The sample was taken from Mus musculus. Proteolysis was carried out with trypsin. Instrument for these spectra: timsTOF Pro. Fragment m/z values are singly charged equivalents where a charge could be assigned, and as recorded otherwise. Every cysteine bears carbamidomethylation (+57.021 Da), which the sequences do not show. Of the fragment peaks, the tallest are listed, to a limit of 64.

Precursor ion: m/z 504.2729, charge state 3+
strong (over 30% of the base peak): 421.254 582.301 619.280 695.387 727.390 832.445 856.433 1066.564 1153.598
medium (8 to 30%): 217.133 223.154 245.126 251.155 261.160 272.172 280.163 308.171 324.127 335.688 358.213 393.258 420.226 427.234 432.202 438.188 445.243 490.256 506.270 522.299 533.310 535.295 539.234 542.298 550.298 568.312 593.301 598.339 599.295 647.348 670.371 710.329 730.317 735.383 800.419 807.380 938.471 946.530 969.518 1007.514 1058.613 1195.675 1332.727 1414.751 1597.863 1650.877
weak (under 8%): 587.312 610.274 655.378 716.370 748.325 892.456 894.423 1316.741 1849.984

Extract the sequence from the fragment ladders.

The 3+ precursor ion, m/z 504.2729, has neutral mass 1509.797 Da.

y-ion ladder, read starting at the C-terminus, from H2O plus a proton (19.018):
y? 420.226: +401.208 = an unresolved gap
y? 533.310: +113.084 = L/I
y? 670.371: +137.061 = H
y? 727.390: +57.019 = G
y? 856.433: +129.043 = E
y? 969.518: +113.085 = L/I
y? 1066.564: +97.046 = P
y? 1153.598: +87.034 = S
Step from the final y ion to the whole peptide (MH+): 357.21 = an unresolved gap

Take a proton (1.007) as the start and read the b series from the N-terminus:
b2 245.126: +244.119 = tentatively F + P, or L/I + M, order unknown
b3 358.213: +113.087 = L/I
b4 445.243: +87.030 = S
b5 542.298: +97.055 = P
b6 655.378: +113.080 = L/I

These steps get as far as [gap 244.119]LSPLEGHL[gap 401.208], leaving the gaps open. Mass does not tell L from I, so L stands for either.

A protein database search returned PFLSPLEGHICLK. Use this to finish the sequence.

- PF: calculated 244.121, observed 244.119
- C(+57.02)LK: calculated 401.210, observed 401.208
The whole peptide comes to 1509.801 Da, against 1509.797 measured.

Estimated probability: 99%
Fragment matches: 217.133 -> a(2); 245.126 -> b(2); 308.171 -> int. GHI; 324.127 -> int. EGH; 335.688 -> y(5)++; 358.213 -> b(3); 420.226 -> y(3); 427.234 -> b(4)-H2O; 445.243 -> b(4); 533.310 -> y(4); 542.298 -> b(5); 647.348 -> int. PLEGHI; 655.378 -> b(6); 670.371 -> y(5); 727.390 -> y(6); 856.433 -> y(7); 969.518 -> y(8); 1066.564 -> y(9); 1153.598 -> y(10)